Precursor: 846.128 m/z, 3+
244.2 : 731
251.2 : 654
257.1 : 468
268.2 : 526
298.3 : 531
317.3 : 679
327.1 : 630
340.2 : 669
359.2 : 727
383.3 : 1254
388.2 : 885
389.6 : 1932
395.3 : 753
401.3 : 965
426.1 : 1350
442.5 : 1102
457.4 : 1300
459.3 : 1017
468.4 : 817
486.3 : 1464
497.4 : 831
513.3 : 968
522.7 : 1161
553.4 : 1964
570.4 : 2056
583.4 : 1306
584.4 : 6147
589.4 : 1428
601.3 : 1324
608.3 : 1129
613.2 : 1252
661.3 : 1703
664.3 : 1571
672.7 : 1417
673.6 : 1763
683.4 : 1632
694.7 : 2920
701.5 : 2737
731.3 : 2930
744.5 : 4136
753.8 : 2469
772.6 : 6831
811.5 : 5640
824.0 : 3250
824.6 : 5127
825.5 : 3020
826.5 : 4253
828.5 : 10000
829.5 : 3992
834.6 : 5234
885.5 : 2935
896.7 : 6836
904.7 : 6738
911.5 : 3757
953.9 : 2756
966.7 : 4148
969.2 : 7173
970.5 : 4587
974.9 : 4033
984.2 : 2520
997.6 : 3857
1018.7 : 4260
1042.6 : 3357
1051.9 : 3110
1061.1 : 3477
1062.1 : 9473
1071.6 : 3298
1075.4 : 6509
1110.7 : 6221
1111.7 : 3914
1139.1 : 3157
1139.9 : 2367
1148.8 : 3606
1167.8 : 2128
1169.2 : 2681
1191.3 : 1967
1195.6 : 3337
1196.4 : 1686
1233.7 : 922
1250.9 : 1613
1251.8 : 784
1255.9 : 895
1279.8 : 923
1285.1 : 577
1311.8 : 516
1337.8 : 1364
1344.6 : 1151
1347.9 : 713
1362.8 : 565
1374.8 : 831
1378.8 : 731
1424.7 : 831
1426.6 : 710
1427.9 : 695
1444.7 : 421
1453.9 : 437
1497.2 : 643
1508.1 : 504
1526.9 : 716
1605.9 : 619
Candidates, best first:
  AMLEDLAILTGAQVITDDLGLDLK[Label:13C(6)15N(2)] (prob. 90%)
Mods: a heavy SILAC label on K24 | Molecular formula: C105[13C]6H190N24[15N]2O38S | Calculated monoisotopic mass: 2535.3597 Da | Share of listed intensity explained: 19% | Protein: Chaperonin GroEL (groEL, A6QIM7) | Protein positions: 285-308 | Observed mass: 2535.362 Da | Residues the ladder does not order: A1-M2, L3-L6, G11-A12, D17-L19, G20-L21, L23-K24
Ions assigned:
y2-NH3 251.2
y2 268.2
b3-H2O 298.3
y3 383.3
y5 553.4
b13²⁺ 664.3
b6 673.6
b7 744.5
y8 896.7
b9 970.5
y9 997.6
b10 1071.6
y10 1110.7
y10 iso1 1111.7
y22²⁺ 1167.8
y12 1337.8
b14 1426.6

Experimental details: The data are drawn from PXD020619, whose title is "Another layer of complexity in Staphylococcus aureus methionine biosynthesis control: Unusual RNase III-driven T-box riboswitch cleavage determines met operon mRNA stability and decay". The sample under study is from Staphylococcus aureus subsp. aureus str. Newman. Sample details: strain: Newman; material: cells; medium: chemically defined medium without methionine; treatment: methionine addition after methionine deprivation; dose: 10 mM methionine. Digested with trypsin. Expect fragment mass errors of up to 0.5 m/z.